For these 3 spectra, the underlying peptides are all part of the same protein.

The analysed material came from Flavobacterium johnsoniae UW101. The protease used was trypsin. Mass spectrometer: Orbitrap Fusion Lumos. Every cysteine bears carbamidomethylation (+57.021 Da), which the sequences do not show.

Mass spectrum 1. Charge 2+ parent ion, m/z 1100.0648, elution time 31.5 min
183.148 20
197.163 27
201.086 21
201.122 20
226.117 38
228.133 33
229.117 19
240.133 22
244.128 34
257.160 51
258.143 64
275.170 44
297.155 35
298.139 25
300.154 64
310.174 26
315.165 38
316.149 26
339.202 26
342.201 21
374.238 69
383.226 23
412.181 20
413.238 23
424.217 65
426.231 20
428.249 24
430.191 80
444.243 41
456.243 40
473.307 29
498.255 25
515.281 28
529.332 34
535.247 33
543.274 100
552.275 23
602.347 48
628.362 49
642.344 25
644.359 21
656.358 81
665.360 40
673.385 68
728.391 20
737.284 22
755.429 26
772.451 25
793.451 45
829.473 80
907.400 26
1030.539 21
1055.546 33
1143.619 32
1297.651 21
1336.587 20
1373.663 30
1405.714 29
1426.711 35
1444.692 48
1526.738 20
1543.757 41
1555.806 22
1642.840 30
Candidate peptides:
1. DKADLIVASNNNDGVAEVVQK [90%]
Fragment matches:
543.274  b5
656.358  b6
829.473  y8
430.191  b4
374.238  y3
673.385  y6
300.154  internal ADL
258.143  y2-NH3
257.160  y2-H2O
628.362  a6
1444.692  y14
602.347  y5
275.170  y2
1543.757  y15
456.243  internal EVVQ
226.117  b2-H2O
315.165  b3
297.155  b3-H2O
244.128  b2
228.133  internal VQ
1373.663  y13
473.307  y4
515.281  a5
755.429  b7
772.451  y7
298.139  b3-NH3
428.249  internal KADL
413.238  internal ADLI
342.201  internal DLI
201.086  internal AE
1526.738  b15
412.181  b4-H2O
201.122  internal DL-CO
229.117  internal DL

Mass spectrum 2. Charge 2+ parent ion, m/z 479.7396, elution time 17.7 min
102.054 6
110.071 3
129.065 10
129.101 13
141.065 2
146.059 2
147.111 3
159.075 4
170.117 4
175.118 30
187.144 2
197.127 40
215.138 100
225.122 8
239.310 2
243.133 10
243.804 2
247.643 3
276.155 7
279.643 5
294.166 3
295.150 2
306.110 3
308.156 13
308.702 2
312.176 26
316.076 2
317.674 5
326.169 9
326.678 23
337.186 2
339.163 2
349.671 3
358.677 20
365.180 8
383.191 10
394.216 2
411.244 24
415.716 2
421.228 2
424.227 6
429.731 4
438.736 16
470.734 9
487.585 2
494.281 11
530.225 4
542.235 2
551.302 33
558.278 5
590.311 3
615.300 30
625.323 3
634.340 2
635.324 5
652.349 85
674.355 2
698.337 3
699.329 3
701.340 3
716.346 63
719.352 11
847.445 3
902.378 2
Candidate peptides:
1. EITGM(+15.99)VHR [99%]
Fragment matches:
215.138  a2
652.349  y6-CH4SO
716.346  y6
551.302  y5-CH4SO
615.300  y5
175.118  y1
312.176  y2
411.244  y3
326.678  y6-CH4SO^2
358.677  y6^2
308.156  y5^2
494.281  y4-CH4SO
243.133  b2
383.191  b4-H2O
470.734  precursor-H2O^2
326.169  b3-H2O
225.122  b2-H2O
276.155  y5-CH4SO^2
102.054  a1
558.278  y4
279.643  y4^2
159.075  internal TG
530.225  b5-H2O
306.110  internal TGM(+15.99)
110.071  imm. H
349.671  y6-H2O^2
294.166  y2-H2O
247.643  y4-CH4SO^2
698.337  y6-H2O
141.065  internal TG-H2O
394.216  y3-NH3
295.150  y2-NH3

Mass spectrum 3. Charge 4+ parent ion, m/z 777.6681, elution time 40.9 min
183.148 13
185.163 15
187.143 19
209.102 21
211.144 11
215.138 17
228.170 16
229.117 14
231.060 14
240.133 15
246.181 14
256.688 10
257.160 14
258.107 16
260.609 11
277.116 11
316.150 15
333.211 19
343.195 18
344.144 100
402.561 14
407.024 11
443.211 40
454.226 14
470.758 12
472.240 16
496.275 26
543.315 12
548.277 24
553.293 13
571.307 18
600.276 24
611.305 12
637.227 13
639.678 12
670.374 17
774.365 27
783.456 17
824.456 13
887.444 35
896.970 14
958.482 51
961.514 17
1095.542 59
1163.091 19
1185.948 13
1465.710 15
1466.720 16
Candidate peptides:
1. VKDDLVLFEQKLTIEQIHALYDYSVK [99%]
Fragment matches:
344.144  internal DDL
1095.542  y9
958.482  y8
443.211  internal DDLV
887.444  y7
774.365  y6
496.275  y4
548.277  y9^2
209.102  internal HA
333.211  y3
1163.091  y19^2
187.143  internal LT-CO
343.195  b3
571.307  b5
670.374  b6
215.138  internal LT
783.456  b7
472.240  internal KDDL
228.170  b2
258.107  internal EQ
1466.720  y12 13C
1465.710  y12
896.970  y15^2
231.060  internal DD
246.181  y2
257.160  internal QK
229.117  internal DL
553.293  b5-H2O
543.315  a5
611.305  y5
277.116  internal FE
211.144  b2-NH3

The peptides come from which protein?
Cof-like hydrolase (Fjoh_5042, A5F9S5).

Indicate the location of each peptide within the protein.
VKDDLVLFEQKLTIEQIHALYDYSVK (77-102), EITGMVHR (129-136), DKADLIVASNNNDGVAEVVQK (243-263).

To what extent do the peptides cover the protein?
55 of its 267 residues (21%).